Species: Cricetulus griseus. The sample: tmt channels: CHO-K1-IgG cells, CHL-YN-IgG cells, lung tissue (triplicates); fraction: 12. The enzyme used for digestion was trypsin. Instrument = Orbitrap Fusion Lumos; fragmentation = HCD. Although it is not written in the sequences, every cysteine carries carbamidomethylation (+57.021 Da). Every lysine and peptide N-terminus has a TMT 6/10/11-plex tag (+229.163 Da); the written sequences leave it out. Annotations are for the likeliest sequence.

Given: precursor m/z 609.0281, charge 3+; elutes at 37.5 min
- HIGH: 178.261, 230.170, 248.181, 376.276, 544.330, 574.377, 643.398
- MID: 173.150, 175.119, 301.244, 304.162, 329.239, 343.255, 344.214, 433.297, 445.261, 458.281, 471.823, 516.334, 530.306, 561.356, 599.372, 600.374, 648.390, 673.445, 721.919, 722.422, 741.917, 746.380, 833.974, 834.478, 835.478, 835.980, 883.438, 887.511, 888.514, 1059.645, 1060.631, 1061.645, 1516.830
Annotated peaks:
175.12  y1 +R
530.31  y4 +LQN
746.38  y6 +SE
883.44  y7 +H
741.92  y10 2+ +LKE
343.26  b1 +L
471.82  b4 2+ +LKE
648.39  b7 2+ +HSE
230.17  intact tag
Top hit: LLKEHSELQNR (high)
Modified residues: only the fixed ones
Theoretical neutral mass: 1824.0623 Da
Mass error: +0.1 ppm
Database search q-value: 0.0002
Neutral mass: 1824.062 Da
Looks chimeric with: NTVVPTK/2 at m/z 608.89, with y1 376.28, b2 445.26, b3 544.33, y3 574.38, b4 643.40, y4 673.45